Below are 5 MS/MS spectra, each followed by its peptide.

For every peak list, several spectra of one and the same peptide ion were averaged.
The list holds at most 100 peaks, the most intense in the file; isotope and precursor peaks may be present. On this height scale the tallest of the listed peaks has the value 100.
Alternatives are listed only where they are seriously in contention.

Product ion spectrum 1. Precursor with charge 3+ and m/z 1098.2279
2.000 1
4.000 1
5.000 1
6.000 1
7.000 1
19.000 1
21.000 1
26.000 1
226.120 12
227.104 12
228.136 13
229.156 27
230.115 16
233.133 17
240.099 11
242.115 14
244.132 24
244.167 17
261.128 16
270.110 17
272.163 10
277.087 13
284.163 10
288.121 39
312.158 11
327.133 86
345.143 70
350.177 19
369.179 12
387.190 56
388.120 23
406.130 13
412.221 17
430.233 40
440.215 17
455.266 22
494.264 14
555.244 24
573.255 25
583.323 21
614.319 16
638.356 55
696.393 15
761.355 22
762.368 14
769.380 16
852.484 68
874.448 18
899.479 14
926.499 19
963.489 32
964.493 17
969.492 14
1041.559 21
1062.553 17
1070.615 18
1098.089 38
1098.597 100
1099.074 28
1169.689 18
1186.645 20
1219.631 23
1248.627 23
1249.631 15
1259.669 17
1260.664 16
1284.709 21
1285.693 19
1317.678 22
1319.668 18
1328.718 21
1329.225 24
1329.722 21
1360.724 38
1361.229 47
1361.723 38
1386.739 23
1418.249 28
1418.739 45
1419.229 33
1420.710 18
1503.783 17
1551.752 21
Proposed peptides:
  DATGIDPVSLIAFDKVVMTADAVKQVEEM[+15.9949]LA (confidence 90%)
Modifications: oxidation on M29
Organism: Escherichia coli
Peak assignments: [(327.133, "b4-H2O"), (345.143, "b4"), (387.190, "int TGID"), (1361.229, "y25^2+ M+1"), (1418.739, "y26^2+ M+1"), (288.121, "b3"), (1361.723, "y25^2+ M+2"), (1360.724, "y25^2+"), (1419.229, "y26^2+ M+2"), (963.489, "y8"), (1418.249, "y26^2+"), (573.255, "b6"), (1329.225, "y25-CH4SO^2+ M+1"), (555.244, "b6-H2O"), (388.120, "int EEM[+15.9949]-H2O"), (1248.627, "y11"), (1328.718, "y25-CH4SO^2+"), (1551.752, "y14"), (1329.722, "y25-CH4SO^2+ M+2"), (350.177, "y3"), (1420.710, "y13"), (1319.668, "y12"), (440.215, "b5-H2O"), (270.110, "b3-H2O"), (1062.553, "y9"), (964.493, "y8 M+1"), (230.115, "int ATG"), (769.380, "b8"), (1249.631, "y11 M+1"), (899.479, "y8-CH4SO"), (969.492, "b10"), (406.130, "int EEM[+15.9949]"), (312.158, "int DPV"), (272.163, "int TGI"), (284.163, "int PVS")]

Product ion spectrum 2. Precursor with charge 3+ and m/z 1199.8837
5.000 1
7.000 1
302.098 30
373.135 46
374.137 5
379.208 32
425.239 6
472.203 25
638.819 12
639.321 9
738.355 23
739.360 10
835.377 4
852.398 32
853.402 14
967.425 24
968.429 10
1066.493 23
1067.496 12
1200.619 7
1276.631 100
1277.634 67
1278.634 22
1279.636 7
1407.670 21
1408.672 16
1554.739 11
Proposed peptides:
  DDAAVYDLGN[+0.9840]GTSVISTTDFFMPIVDNPFDFGR (confidence 90%)
Modifications: deamidation on N10
Organism: Escherichia coli
Peak assignments: [(1276.631, "y11"), (1277.634, "y11 M+1"), (373.135, "b4"), (379.208, "y3"), (852.398, "y7"), (302.098, "b3"), (472.203, "b5"), (967.425, "y8"), (738.355, "y6"), (1066.493, "y9"), (1278.634, "y11 M+2"), (1407.670, "y12"), (1408.672, "y12 M+1"), (853.402, "y7 M+1"), (638.819, "y11^2+"), (1067.496, "y9 M+1"), (1554.739, "y13"), (968.429, "y8 M+1"), (739.360, "y6 M+1"), (639.321, "y11^2+ M+1"), (1279.636, "y11 M+3"), (425.239, "int PIVD"), (374.137, "b4 M+1"), (835.377, "y7-NH3")]

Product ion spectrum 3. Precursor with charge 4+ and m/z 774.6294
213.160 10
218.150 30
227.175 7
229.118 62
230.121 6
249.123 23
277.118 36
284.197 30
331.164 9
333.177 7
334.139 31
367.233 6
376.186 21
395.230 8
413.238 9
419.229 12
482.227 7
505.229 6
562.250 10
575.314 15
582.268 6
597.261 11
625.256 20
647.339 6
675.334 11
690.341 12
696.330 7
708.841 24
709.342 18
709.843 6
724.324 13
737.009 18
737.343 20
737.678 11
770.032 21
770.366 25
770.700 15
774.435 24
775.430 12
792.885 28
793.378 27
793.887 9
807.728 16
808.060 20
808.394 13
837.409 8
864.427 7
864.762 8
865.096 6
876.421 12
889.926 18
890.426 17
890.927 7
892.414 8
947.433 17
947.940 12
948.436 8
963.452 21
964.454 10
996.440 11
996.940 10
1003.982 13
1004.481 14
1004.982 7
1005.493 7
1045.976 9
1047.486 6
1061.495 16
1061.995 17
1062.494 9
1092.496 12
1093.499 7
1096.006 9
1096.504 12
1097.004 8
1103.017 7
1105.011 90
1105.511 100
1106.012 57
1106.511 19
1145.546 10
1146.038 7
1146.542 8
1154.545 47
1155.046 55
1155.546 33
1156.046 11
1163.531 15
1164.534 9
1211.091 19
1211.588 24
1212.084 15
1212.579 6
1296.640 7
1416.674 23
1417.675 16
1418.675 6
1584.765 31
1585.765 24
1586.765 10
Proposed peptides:
  DLFEGLLVSDLDGHPAPGVAESWDNKDAK (confidence 99%)
Modifications: none
Organism: Escherichia coli
Peak assignments: [(1105.511, "y21^2+ M+1"), (1105.011, "y21^2+"), (229.118, "b2"), (1106.012, "y21^2+ M+2"), (1155.046, "y22^2+ M+1"), (1154.545, "y22^2+"), (277.118, "int FE"), (1155.546, "y22^2+ M+2"), (1584.765, "y15"), (334.139, "int FEG"), (284.197, "int GLL"), (218.150, "y2"), (792.885, "y15^2+"), (793.378, "y15^2+ M+1"), (770.366, "y22^3+ M+1"), (708.841, "y13^2+"), (1211.588, "y23^2+ M+1"), (1585.765, "y15 M+1"), (1416.674, "y13"), (249.123, "int FE-CO"), (963.452, "y8"), (376.186, "b3"), (770.032, "y22^3+"), (808.060, "y23^3+ M+1"), (737.343, "y21^3+ M+1"), (1211.091, "y23^2+"), (1106.511, "y21^2+ M+3"), (889.926, "y17^2+"), (709.342, "y13^2+ M+1"), (737.009, "y21^3+"), (947.433, "y18^2+"), (890.426, "y17^2+ M+1"), (1061.995, "y20^2+ M+1"), (807.728, "y23^3+"), (1417.675, "y13 M+1"), (1061.495, "y20^2+"), (1163.531, "y10"), (1212.084, "y23^2+ M+2"), (575.314, "y5"), (770.700, "y22^3+ M+2"), (1004.481, "y19^2+ M+1"), (1003.982, "y19^2+"), (808.394, "y23^3+ M+2"), (690.341, "y6"), (947.940, "y18^2+ M+1"), (1092.496, "y9"), (876.421, "y7"), (1096.504, "y21-H2O^2+ M+1"), (675.334, "b6"), (1156.046, "y22^2+ M+3"), (737.678, "y21^3+ M+2"), (562.250, "b5"), (964.454, "y8 M+1"), (213.160, "int LV"), (1586.765, "y15 M+2"), (1062.494, "y20^2+ M+2"), (793.887, "y15^2+ M+2"), (1164.534, "y10 M+1"), (413.238, "int EGLL"), (1096.006, "y21-H2O^2+"), (864.762, "y25^3+ M+1"), (1097.004, "y21-H2O^2+ M+2"), (948.436, "y18^2+ M+2"), (333.177, "y3"), (890.927, "y17^2+ M+2"), (227.175, "int LL"), (1005.493, "y19^2+ M+3"), (1004.982, "y19^2+ M+2"), (864.427, "y25^3+"), (482.227, "y8^2+"), (1093.499, "y9 M+1"), (582.268, "y10^2+"), (230.121, "b2 M+1"), (865.096, "y25^3+ M+2"), (1212.579, "y23^2+ M+3"), (709.843, "y13^2+ M+2"), (505.229, "b4"), (647.339, "a6"), (1418.675, "y13 M+2")]

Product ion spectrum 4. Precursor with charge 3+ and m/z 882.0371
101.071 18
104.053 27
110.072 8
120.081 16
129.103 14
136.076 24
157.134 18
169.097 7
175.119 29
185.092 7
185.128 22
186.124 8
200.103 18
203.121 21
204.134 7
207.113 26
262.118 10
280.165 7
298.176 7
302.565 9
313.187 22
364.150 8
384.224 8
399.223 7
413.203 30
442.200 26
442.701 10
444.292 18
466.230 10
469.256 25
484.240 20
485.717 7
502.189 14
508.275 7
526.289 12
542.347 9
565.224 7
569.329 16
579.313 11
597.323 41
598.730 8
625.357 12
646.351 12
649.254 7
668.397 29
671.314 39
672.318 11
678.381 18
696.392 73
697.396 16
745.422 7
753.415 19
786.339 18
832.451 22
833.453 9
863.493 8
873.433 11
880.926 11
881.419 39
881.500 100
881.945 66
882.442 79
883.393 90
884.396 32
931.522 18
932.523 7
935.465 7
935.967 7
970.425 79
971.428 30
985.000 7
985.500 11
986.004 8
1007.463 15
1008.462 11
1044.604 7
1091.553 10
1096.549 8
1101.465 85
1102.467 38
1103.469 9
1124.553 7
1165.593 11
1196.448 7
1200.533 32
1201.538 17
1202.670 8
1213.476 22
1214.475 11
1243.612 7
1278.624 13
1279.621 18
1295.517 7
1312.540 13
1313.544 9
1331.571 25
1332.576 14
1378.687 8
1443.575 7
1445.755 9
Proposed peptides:
  AYENSFSGN[+0.9840]QDVMVMSPDSDFFR (confidence 98%)
Modifications: deamidation on N9
Organism: Escherichia coli
Peak assignments: [(1101.465, "y9"), (970.425, "y8"), (671.314, "y5"), (1102.467, "y9 M+1"), (1200.533, "y10"), (971.428, "y8 M+1"), (175.119, "y1"), (104.053, "imm M"), (442.200, "y7^2+"), (207.113, "a2"), (469.256, "y3"), (1331.571, "y11"), (136.076, "imm Y"), (786.339, "y6"), (101.071, "imm Q"), (1201.538, "y10 M+1"), (120.081, "imm F"), (1332.576, "y11 M+1"), (672.318, "y5 M+1"), (442.701, "y7^2+ M+1"), (1103.469, "y9 M+2"), (364.150, "b3"), (1295.517, "b12-H2O"), (565.224, "b5"), (485.717, "y8^2+"), (1196.448, "b11-H2O")]

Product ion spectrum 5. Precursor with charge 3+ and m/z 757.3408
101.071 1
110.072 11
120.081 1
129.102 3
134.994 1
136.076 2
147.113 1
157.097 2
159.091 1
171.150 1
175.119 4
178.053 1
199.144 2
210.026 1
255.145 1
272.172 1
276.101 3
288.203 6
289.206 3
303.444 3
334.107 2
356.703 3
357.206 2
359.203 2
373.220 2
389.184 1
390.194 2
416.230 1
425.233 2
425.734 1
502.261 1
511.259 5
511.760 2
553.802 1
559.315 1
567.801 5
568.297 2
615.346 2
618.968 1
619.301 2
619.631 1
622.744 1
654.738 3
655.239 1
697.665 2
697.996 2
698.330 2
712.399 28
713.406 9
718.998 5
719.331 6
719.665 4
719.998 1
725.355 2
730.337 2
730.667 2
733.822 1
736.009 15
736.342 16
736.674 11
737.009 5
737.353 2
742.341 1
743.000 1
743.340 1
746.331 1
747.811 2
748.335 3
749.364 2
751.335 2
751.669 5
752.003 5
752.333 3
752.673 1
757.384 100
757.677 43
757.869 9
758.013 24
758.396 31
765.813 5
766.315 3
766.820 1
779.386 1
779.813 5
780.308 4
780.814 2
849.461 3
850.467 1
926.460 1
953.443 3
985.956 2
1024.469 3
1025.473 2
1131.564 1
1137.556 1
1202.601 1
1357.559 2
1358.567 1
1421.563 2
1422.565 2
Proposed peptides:
  DGQDC[+57.0215]ERWNM[+15.9949]LHPLETPR (confidence 90%)
Modifications: carbamidomethylation on C5 and oxidation on M10
Organism: Escherichia coli
Peak assignments: [(712.399, "y6"), (736.342, "parent-CH4SO^3+ M+1"), (736.009, "parent-CH4SO^3+"), (110.072, "imm H"), (736.674, "parent-CH4SO^3+ M+2"), (713.406, "y6 M+1"), (719.331, "y17^3+ M+1"), (752.003, "parent-NH3^3+ M+1"), (779.813, "b12^2+"), (751.669, "parent-NH3^3+"), (718.998, "y17^3+"), (737.009, "parent-CH4SO^3+ M+3"), (780.308, "b12^2+ M+1"), (175.119, "y1"), (719.665, "y17^3+ M+2"), (849.461, "y7"), (752.333, "parent-NH3^3+ M+2"), (654.738, "b10^2+"), (356.703, "y6^2+"), (425.233, "y7^2+"), (1421.563, "b11"), (751.335, "parent-H2O^3+"), (780.814, "b12^2+ M+2"), (1422.565, "b11 M+1"), (1357.559, "b11-CH4SO"), (373.220, "y3"), (357.206, "y6^2+ M+1"), (615.346, "y5"), (272.172, "y2"), (719.998, "y17^3+ M+3"), (752.673, "parent-NH3^3+ M+3"), (101.071, "imm Q"), (502.261, "y4"), (1358.567, "b11-CH4SO M+1"), (255.145, "y2-NH3"), (850.467, "y7 M+1"), (655.239, "b10^2+ M+1"), (425.734, "y7^2+ M+1"), (416.230, "y7-H2O^2+"), (159.091, "imm W")]

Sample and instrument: Sample source (organism): Escherichia coli. Fragmentation: HCD.